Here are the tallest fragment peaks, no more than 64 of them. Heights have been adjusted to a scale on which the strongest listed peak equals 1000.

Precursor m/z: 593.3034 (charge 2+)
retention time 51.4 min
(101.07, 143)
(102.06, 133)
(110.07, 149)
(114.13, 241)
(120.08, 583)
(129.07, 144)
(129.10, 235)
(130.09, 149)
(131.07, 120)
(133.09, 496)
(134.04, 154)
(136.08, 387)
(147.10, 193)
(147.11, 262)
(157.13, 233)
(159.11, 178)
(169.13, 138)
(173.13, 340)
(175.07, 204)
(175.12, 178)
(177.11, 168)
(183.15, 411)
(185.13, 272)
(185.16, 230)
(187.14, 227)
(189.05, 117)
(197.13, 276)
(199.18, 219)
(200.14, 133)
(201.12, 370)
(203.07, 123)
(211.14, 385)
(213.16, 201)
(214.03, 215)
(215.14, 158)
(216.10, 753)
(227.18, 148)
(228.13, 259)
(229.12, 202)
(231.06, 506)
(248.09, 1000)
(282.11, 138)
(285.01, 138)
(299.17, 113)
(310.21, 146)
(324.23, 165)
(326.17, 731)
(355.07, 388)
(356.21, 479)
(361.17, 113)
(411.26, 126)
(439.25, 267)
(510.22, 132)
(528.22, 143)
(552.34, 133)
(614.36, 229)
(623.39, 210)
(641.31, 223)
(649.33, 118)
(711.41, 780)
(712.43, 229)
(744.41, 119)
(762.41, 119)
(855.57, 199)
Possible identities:
- DSPLDIIAIND - 0.99
Molecular formula: C51H84N12O20 | Monoisotopic mass: 1184.5925 Da | Intensity explained: 16% | Measured neutral mass: 1184.592 Da | Peptide ends: one end was not made by the enzyme | Stretches of unproven order: D1-S2, P3-I6, I7-A8
Peak labels:
248.09 y2
231.06 y2-NH3
641.31 b6
175.07 a2
134.04 y1
282.11 b3-H2O
510.22 b5-H2O
203.07 b2
361.17 y3

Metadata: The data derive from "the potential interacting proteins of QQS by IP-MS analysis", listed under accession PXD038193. Organism: Arabidopsis thaliana. Recorded for this sample: material: anthers; time: flower stage 12-15; genotype: QQS overexpression (35S:QQS-GFP); extract: anti-GFP immunoprecipitation. Enzyme used for proteolysis: trypsin. Precursors were fragmented using HCD; instrument: LTQ.